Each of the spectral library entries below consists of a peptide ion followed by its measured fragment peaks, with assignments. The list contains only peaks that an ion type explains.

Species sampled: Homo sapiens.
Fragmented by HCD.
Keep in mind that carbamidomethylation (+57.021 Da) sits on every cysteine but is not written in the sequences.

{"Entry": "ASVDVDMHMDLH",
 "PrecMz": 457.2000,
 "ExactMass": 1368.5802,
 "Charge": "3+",
 "mz": [898.352,783.322,652.286,556.729,449.681,392.167,384.133,330.128,269.161,159.077,156.077,131.082,110.072],
 "y": [32,16,37,63,30,20,24,28,54,37,100,42,61],
 "ion": ["y7","y6","y5","y9++","y7++","y6++","int(DMH)","int(DVD)","y2","b2","y1","a2","Imm-H"]}
Est. probability: 99%

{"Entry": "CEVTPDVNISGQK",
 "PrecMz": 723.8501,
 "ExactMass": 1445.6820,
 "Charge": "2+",
 "mz": [1058.554,957.507,745.425,646.353,532.313,490.198,426.198,419.226,389.148,361.155,312.155,290.082,262.086,147.113,133.044,130.087,129.103,102.056],
 "y": [33,100,15,16,12,13,18,31,15,11,15,60,12,26,15,13,36,24],
 "ion": ["y10","y9","y7","y6","y5","b4","int(PDVN)","y4","b3","a3","int(PDV)","b2","a2","y1","a1","y1-NH3","y1-H2O","Imm-E"]}
Est. probability: 99%